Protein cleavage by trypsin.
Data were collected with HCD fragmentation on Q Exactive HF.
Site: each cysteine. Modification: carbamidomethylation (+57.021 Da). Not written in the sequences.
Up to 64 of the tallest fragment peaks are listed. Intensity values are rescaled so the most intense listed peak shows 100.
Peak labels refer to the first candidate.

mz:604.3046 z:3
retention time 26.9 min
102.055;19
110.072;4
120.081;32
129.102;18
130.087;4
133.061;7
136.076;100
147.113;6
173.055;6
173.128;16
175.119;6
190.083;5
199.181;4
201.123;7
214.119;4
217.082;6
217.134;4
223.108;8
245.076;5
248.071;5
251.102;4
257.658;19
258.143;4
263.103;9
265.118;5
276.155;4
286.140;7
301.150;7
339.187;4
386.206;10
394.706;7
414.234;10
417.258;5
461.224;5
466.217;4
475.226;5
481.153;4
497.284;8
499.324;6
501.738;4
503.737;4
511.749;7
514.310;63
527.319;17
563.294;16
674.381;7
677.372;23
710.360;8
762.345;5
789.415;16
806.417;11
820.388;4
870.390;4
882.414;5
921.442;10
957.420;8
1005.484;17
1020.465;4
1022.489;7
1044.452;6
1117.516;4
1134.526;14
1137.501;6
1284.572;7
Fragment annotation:
* 147.11 = y_1
* 417.26 = y_3
* 514.31 = y_4
* 257.66 = y_4++
* 677.37 = y_5
* 339.19 = y_5++
* 806.42 = y_6
* 921.44 = y_7
* 461.22 = y_7++
* 1022.49 = y_8
* 511.75 = y_8++
* 1137.50 = y_9
* 1284.57 = y_10
* 301.15 = b_3
* 414.23 = b_4
* 527.32 = b_5
* 674.38 = b_6
* 789.42 = b_7
* 1005.48 = b_9
* 1134.53 = b_10
* 129.10 = y_1-H2O
* 130.09 = y_1-NH3
* 497.28 = y_4-NH3
* 394.71 = y_6-H2O++
* 386.21 = b_7-H2O++
* 1117.52 = b_10-NH3
* 499.32 = a_5
* 173.06 = GD internal
* 217.08 = DT internal
* 245.08 = DE internal
* 263.10 = FD internal
* 286.14 = GDI internal
* 102.06 = immonium E
* 120.08 = immonium F
* 136.08 = immonium Y
Call: KGDIIFDTDEYPNRK - 99%
PTMs: none | Elemental formula: C80H123N21O27 | Calculated monoisotopic mass: 1809.8897 Da | Precursor error: +1.2 ppm | Share of listed intensity explained: 75% | Precursor neutral mass: 1809.892 Da | Order not shown by the fragments: K1-D3, N13-R14